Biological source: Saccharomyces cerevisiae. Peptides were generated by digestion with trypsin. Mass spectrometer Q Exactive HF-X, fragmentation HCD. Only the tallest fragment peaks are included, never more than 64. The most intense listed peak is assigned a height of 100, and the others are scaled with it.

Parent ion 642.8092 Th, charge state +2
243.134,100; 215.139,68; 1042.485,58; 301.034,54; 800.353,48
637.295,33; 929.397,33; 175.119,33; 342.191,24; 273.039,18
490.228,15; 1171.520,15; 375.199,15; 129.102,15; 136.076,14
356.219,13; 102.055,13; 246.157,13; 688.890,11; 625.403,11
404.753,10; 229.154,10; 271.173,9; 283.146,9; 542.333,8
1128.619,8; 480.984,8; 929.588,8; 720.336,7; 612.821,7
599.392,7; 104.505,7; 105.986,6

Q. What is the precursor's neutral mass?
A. In daltons, 1283.604, from (m/z − 1.00728) × 2.

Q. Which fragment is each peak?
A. 175.119 y1 +R, 246.157 y2 +A, 375.199 y3 +E, 490.228 y4 +D, 637.295 y5 +F, 800.353 y6 +Y, 929.397 y7 +E, 1042.485 y8 +L, 1171.520 y9 +E, 243.134 b2 +IE, 356.219 b3 +L, 215.139 a2, 102.055 immonium E, 136.076 immonium Y

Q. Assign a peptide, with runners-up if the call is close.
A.
#1 IELEYFDEAR, probability 0.99

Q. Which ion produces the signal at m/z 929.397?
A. m/z 929.397 represents y7, namely the last 7 residues (EYFDEAR), charge 1+.

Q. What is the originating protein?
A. Uncharacterized protein YGL081W (YGL081W, P53156), residues 130 to 139.

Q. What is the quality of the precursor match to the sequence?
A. The m/z calculates to 642.8090, so the error is +0.4 ppm.